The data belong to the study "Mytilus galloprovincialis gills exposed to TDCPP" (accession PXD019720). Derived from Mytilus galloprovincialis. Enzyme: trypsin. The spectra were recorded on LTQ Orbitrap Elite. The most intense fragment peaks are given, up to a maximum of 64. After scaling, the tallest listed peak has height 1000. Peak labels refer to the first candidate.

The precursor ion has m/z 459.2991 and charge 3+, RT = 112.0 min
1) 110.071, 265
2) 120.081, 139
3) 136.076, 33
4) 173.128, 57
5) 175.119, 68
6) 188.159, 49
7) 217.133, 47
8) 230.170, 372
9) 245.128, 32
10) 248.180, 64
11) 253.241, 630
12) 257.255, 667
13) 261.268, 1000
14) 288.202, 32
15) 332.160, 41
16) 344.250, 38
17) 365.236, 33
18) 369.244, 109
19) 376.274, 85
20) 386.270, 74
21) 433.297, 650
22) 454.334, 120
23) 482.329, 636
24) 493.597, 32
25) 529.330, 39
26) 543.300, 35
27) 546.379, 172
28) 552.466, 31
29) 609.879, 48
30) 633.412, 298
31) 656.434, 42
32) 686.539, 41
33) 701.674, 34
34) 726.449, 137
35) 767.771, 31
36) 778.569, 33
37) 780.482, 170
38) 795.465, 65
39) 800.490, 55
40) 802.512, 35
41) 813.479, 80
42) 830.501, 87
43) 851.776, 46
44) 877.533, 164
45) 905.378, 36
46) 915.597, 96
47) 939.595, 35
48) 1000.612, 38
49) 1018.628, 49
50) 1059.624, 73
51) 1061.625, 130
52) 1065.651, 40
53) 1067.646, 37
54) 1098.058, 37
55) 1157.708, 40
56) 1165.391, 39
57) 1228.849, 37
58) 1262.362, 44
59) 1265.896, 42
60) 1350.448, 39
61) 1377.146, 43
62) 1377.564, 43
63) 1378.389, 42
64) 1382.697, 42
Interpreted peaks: y1 +K[TMT6plex] 376.274, y2 +G 433.297, y3 +L 546.379, y4 +S 633.412, y5 +F 780.482, y6 +P 877.533, b1 +[TMT6plex]-R 386.270, b5 830.501, b7 +LG 1000.612, b2-NH3 482.329, b4-NH3 726.449, b5-NH3 813.479, a5 802.512, internal PFS 332.160, imm F 120.081, whole tag 230.170
Hits:
  [TMT6plex]-RIPFSLGK[TMT6plex]: 0.99
Monoisotopic mass: 1374.8753 Da | Precursor error: +0.1 ppm | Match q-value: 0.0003 | Protein's organism: Mytilus galloprovincialis | Measured neutral mass: 1374.875 Da | Order taken from the database: none